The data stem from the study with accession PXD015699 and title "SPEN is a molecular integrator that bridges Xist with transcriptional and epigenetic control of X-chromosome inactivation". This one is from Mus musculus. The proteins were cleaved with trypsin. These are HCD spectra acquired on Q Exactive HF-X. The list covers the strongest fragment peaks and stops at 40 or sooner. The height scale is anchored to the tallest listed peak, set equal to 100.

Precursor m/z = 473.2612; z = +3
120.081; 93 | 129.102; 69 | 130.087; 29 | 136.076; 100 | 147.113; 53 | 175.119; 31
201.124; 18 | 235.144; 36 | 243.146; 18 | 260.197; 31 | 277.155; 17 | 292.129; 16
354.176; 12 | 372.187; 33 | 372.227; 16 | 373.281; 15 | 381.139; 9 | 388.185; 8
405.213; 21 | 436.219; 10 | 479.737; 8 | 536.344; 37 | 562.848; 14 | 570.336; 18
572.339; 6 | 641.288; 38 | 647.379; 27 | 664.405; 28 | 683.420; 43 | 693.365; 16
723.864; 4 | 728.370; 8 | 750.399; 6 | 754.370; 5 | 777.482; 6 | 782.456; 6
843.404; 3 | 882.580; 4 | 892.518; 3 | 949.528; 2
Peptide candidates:
- NKEPGDIQYLIK, 99%
Calculated monoisotopic mass: 1416.7613 Da; Precursor mass error: +0.3 ppm; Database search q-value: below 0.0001; Neutral mass: 1416.762 Da
What each peak is: 129.102 is y1-H2O+ | 130.087 is y1-NH3+ | 136.076 is immonium Y | 147.113 is y1+ | 243.146 is b2+ | 260.197 is y2+ | 277.155 is int. YL | 292.129 is int. QY | 354.176 is b3-H2O+ | 372.187 is b3+ | 373.281 is y3+ | 405.213 is int. IQY | 536.344 is y4+ | 641.288 is b6+ | 647.379 is y5-NH3+ | 664.405 is y5+ | 754.370 is b7+ | 777.482 is y6+ | 892.518 is y7+ | 949.528 is y8+